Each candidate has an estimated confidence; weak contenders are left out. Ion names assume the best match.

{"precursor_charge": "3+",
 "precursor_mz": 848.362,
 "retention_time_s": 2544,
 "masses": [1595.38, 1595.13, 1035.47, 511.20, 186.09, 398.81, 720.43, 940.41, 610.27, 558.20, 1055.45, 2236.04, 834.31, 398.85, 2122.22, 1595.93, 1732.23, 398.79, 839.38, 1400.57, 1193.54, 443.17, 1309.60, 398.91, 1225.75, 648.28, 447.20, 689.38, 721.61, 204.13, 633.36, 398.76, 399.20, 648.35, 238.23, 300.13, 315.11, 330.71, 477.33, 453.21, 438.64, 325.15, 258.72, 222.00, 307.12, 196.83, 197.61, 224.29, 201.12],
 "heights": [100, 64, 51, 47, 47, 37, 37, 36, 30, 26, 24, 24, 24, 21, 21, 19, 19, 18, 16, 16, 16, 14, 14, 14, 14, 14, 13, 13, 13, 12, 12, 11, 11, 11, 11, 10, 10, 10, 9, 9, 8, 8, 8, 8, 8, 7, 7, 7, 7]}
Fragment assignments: 511.20 is y4; 186.09 is b2; 940.41 is y9; 610.27 is y5; 558.20 is internal PGC(cam)QD; 1055.45 is y10; 834.31 is b8; 839.38 is y8; 1400.57 is y13; 443.17 is internal PGC(cam)Q; 447.20 is y4-CH4SO; 204.13 is y2; 399.20 is b4; 300.13 is b3; 315.11 is internal PGC(cam); 453.21 is b5-NH3
Best match: NANVAC(cam)GM(ox)VLPGC(cam)QDTGTAVC(cam)M(ox)GK, probability 90%
Molecular formula: C99H167N31O37S5 | Bond coverage: 11 of 23 | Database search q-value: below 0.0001 | From protein: fumarate hydratase (G4VB23) | Organism: Schistosoma mansoni | Precursor neutral mass: 2542.064 Da | Residues whose order the peaks leave open: N1-A2, A5-M8, V9-P11, G12-Q14, G17-A19, C21-M22, G23-K24

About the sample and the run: The sample material stems from Schistosoma mansoni. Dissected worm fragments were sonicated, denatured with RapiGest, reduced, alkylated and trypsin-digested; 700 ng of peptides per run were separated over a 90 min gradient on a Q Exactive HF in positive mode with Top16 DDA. Recorded for this sample: material: esophageal fragment of adult worm; time: adult, 45 days after mouse infection. Cleaved with trypsin. Instrument used: Q Exactive HF.